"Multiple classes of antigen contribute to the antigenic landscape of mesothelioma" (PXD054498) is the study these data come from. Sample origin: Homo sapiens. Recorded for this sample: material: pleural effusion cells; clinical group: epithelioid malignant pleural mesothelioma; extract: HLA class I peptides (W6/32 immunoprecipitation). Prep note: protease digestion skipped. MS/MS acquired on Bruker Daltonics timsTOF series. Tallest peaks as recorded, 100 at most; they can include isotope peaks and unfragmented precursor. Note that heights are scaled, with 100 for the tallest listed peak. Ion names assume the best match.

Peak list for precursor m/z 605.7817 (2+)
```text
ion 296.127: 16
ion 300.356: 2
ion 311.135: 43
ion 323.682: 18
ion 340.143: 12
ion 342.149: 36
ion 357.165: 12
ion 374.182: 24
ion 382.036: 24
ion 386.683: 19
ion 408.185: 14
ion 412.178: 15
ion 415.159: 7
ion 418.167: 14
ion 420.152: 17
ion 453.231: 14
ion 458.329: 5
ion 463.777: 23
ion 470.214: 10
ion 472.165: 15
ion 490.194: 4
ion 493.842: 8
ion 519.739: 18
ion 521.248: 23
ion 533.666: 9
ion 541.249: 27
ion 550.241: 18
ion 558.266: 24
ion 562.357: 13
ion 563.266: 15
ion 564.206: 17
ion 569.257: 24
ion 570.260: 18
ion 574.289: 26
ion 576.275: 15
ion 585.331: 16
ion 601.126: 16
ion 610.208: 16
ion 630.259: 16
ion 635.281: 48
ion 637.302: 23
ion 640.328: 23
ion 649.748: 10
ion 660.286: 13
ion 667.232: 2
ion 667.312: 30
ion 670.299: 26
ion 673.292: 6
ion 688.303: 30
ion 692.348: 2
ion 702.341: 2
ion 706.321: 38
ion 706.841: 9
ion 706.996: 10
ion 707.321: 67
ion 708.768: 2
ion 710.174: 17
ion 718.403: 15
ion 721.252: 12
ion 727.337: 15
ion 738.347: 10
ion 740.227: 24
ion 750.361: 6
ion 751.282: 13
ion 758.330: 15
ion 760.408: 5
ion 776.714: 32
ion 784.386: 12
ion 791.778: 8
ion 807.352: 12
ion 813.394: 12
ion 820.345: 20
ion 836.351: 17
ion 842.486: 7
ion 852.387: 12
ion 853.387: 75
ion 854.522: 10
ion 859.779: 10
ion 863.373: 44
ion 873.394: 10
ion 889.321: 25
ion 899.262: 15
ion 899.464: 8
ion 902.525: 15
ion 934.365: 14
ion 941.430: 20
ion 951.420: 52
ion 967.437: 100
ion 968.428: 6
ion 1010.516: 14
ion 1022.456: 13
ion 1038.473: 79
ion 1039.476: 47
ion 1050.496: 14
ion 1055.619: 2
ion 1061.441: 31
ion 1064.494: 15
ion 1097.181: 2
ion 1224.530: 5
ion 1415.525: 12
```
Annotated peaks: 374.182 (y3+); 470.214 (int(NFAH)); 519.739 (y9++); 521.248 (y4+); 558.266 (b6-H2O+); 576.275 (b6+); 635.281 (y5+); 673.292 (b7-NH3+); 706.321 (y6+); 853.387 (y7+); 967.437 (y8+); 968.428 (y8+ 13C); 1038.473 (y9+); 1039.476 (y9+ 13C)
Candidate: ATANFANFAHF
How sure: confident
Mods: none
Elemental formula: C57H75N15O15
Precursor mass error: -6.5 ppm
Intensity explained: 27%
Bond coverage: 7 of 10
Observed mass: 1209.549 Da
Order taken from the database: A1-T2, A9-F11